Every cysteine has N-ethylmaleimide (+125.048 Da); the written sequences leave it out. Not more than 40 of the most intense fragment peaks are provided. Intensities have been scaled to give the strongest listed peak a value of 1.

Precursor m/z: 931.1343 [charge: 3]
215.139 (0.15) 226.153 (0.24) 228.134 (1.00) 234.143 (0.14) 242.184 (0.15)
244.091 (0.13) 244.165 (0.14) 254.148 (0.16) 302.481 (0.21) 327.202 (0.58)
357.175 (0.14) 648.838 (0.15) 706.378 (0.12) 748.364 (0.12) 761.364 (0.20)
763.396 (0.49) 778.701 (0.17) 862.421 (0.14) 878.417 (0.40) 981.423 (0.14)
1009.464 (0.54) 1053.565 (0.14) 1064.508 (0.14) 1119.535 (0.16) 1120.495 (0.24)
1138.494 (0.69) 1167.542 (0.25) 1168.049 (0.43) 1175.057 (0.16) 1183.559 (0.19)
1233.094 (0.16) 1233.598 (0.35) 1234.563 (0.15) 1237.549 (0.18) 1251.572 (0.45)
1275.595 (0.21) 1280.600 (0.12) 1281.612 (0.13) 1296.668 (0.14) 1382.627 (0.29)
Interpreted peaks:
- y2 +SK, 234.143
- y6, 706.378
- y7 +G, 763.396
- y8 +D, 878.417
- y9 +M, 1009.464
- y10 +E, 1138.494
- y11 +I, 1251.572
- y12 +M, 1382.627
- y13(2+) +L, 748.364
- y20(2+), 1183.559
- y21(2+) +V, 1233.094
- b2 +LN, 228.134
- b3 +V, 327.202
- b11, 1296.668
- b11(2+), 648.838
- y10-H2O, 1120.495
- y11-H2O, 1233.598
- y11-NH3, 1234.563
- y20-NH3(2+), 1175.057
- internal-KI, 242.184
- internal-DQ, 244.091
- internal-VEQ, 357.175
Call: LNVVEQEKIDQLMIEMDGTENKSK - 0.99
Modified residues: none
Precursor error: +1.1 ppm
Stretches of unproven order: L1-N2, E5-Q11, T19-K22, S23-K24

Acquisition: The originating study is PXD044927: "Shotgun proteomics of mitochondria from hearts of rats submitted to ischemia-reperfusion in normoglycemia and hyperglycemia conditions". Material from Rattus norvegicus was analysed. The sample: material: cardiac mitochondria; treatment: ex vivo ischemia-reperfusion; medium: hyperglycemic Krebs-Henseleit buffer. Digestion protease: trypsin. The instrument was Q Exactive HF.